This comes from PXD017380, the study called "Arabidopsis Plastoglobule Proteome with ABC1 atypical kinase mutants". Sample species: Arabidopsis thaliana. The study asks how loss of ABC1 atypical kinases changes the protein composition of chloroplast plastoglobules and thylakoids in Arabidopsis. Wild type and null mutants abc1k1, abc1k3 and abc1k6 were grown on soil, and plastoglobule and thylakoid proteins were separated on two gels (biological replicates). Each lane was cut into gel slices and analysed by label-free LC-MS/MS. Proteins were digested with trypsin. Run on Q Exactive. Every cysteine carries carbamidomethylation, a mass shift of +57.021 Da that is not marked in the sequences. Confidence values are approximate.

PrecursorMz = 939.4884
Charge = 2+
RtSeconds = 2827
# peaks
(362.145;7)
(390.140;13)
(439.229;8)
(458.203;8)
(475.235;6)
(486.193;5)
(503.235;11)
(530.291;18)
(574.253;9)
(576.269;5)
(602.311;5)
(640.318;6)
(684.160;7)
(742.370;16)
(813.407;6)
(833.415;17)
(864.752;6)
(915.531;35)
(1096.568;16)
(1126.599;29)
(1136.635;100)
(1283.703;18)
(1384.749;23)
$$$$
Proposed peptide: unknown
Part of the spectrum fits: YSEITFPILAPDPATNK/2 at m/z 938.99, with y5 530.291, y7 742.370, y8 813.407, y11 1136.635, y12 1283.703, y13 1384.749